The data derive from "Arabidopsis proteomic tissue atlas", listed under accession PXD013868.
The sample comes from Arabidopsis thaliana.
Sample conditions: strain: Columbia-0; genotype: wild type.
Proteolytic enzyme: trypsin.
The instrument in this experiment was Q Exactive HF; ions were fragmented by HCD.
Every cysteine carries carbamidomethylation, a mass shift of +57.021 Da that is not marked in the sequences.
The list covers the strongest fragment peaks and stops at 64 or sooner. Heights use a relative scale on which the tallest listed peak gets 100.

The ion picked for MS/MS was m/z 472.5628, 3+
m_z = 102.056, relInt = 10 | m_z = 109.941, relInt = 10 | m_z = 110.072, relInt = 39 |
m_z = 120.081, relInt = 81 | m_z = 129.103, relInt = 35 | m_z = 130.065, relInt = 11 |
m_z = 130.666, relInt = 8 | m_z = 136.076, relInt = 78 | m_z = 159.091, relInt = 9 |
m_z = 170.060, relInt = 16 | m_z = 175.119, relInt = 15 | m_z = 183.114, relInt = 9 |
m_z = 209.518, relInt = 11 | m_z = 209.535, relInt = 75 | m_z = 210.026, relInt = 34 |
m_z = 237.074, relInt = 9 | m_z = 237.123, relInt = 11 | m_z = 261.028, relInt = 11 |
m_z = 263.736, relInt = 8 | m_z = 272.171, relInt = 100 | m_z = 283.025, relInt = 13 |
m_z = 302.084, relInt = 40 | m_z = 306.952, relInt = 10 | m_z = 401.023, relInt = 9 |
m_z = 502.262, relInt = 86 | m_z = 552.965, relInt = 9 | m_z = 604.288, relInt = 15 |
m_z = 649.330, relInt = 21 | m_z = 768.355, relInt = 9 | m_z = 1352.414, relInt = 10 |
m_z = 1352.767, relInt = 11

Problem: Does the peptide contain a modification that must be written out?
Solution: No reportable modification.

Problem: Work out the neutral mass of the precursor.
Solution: In daltons, 1414.667, from (m/z − 1.00728) × 3.

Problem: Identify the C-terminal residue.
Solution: R (arginine).

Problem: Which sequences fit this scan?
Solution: LHHSEYFTEPR [very high]

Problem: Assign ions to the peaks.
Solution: 102.056: Imm-E | 110.072: Imm-H | 120.081: Imm-F | 136.076: Imm-Y | 175.119: y1 | 272.171: y2 | 502.262: y4 | 604.288: b5 | 649.330: y5

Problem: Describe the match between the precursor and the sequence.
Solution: Theoretical m/z = 472.5616, thus error = +2.5 ppm.

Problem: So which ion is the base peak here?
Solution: m/z 272.171 is identified as y2, representing the last 2 residues (PR), charge 1+.

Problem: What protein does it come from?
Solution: Nuclear pore complex protein NUP98B (NUP98B, F4ID16), residues 842 to 852; the same sequence is also encoded elsewhere (other genes: 5).